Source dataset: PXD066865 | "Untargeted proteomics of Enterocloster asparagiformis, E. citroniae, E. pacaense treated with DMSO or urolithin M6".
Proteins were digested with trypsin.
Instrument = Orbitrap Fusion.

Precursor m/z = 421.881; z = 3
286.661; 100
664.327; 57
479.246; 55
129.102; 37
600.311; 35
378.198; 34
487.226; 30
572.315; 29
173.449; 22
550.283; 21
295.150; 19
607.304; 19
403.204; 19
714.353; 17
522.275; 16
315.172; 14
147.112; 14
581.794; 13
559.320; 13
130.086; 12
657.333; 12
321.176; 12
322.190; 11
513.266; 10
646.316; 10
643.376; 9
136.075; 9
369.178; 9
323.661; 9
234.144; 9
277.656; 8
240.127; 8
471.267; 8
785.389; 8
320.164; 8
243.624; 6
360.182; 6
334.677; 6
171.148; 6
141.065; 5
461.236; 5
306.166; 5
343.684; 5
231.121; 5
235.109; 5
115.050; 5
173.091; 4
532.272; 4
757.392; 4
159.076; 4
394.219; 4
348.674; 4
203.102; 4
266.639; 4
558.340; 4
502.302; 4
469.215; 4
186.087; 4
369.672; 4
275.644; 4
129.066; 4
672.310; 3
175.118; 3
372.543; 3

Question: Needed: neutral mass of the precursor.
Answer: 1262.621 Da = 3 × (m/z − 1.00728).

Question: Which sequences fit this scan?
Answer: TGRDGIGGATGSSK, probability 0.99

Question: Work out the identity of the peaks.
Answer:
y8+: 664.327
y5+: 479.246
y1-H2O+: 129.102
b6+: 600.311
y4+: 378.198
b5+: 487.226
a6+: 572.315
y6+: 550.283
y7-H2O++: 295.150
y7+: 607.304
b8+: 714.353
y1+: 147.112
y13++: 581.794
y1-NH3+: 130.086
b7+: 657.333
y3+: 321.176
y8-H2O+: 646.316
y8-H2O++: 323.661
y2+: 234.144
y5++: 240.127
b9+: 785.389
b7-H2O++: 320.164
b2-H2O+: 141.065
y5-H2O+: 461.236
y5-H2O++: 231.121
b5-H2O++: 235.109
internal GG: 115.050
internal AT: 173.091
y6-H2O+: 532.272
a9+: 757.392
b2+: 159.076
b8-H2O++: 348.674
y6-H2O++: 266.639
b5-H2O+: 469.215
internal GGA: 186.087
y6++: 275.644
internal GA: 129.066

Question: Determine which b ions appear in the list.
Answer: b2, b5, b6, b7, b8 and b9.

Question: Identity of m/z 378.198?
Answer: The peak at m/z 378.198 is the ion y4+, which here means the last 4 residues (GSSK), charge 1+.

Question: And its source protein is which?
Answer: Phosphoribosylformylglycinamidine synthase (ABID13_000083, A0AA41K4U2, Enterocloster citroniae), residues 453 to 466 (not unique: other genes encoding it, 2).